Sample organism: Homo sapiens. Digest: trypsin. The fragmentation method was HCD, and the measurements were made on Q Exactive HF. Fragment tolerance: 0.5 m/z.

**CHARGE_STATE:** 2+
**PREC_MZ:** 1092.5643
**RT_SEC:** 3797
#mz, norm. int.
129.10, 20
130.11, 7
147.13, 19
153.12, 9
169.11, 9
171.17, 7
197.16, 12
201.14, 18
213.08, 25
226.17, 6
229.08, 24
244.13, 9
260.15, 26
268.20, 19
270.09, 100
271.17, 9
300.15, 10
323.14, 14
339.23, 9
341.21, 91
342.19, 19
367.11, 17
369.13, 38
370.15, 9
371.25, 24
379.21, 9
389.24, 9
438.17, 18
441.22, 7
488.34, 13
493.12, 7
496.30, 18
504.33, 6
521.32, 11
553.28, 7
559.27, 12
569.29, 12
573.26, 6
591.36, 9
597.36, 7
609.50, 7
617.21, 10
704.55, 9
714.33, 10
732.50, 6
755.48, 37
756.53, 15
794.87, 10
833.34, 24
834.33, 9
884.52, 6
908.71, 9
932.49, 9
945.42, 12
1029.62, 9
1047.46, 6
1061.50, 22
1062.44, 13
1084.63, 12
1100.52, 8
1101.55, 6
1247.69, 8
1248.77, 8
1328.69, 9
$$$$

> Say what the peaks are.
y(1)+ +K 147.13, y(2)+ +L 260.15, y(3)+ +E 389.24, y(4)+ +V 488.34, y(5)+ +A 559.27, y(7)+ +PV 755.48, y(8)+ +E 884.52, y(10)+ +SL 1084.63, y(11)+ +Y 1247.69, y(16)++ 908.71, b(2)+ +PD 213.08, b(3)+ +G 270.09, b(4)+ +V 369.13, b(6)+ +PM 597.36, b(10)+ 1100.52, y(1)-H2O+ 129.10, y(3)-H2O+ 371.25, a(4)+ 341.21, a(5)+ 438.17, a(6)+ 569.29, b(4)+ isotope 370.15, y(7)+ isotope 756.53, b(10)+ isotope 1101.55

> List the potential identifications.
PDGVPMPDKYSLEPVAVELK - very strong